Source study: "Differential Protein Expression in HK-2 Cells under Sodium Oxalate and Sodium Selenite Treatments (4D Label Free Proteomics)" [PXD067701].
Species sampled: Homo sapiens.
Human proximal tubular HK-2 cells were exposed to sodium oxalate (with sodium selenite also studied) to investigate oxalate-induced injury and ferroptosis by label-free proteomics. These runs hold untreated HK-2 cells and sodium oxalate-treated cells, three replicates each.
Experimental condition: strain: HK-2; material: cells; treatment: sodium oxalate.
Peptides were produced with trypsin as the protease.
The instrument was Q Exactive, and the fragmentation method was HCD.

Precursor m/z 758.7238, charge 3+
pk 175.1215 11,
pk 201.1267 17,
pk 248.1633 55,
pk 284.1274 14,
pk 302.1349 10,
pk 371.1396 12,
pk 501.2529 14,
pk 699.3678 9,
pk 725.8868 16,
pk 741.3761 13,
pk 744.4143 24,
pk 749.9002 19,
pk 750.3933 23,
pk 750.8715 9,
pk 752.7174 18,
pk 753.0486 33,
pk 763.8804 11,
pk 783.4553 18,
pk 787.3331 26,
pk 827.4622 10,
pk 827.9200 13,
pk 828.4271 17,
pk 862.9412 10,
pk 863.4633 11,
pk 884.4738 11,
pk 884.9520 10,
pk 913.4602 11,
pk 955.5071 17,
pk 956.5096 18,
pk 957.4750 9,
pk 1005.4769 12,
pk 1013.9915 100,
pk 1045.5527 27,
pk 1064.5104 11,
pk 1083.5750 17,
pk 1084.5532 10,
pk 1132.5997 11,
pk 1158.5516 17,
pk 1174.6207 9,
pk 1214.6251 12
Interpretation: RQEEEDLLRVEEQLGSDTK
ID confidence: fairly high, 90%
Precursor error: +15.8 ppm | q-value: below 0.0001 | Protein match: Isoform 4 of Inhibitor of nuclear factor kappa-B kinase-interacting protein (IKBIP, Q70UQ0-4) | Position in protein: 218-236 | Order not shown by the fragments: R1-D6, L7-E11, G15-D17
Fragment annotation: 1013.99 (b(17) 2+); 248.16 (y(2)); 753.05 (precursor-NH3 3+); 787.33 (b(6)); 744.41 (y(13) 2+); 752.72 (precursor-H2O 3+); 828.43 (b(13) 2+ iso1); 827.92 (b(13) 2+); 1005.48 (b(17)-NH3 2+); 884.47 (b(14) 2+); 1064.51 (b(18) 2+); 763.88 (b(12) 2+); 699.37 (b(11) 2+)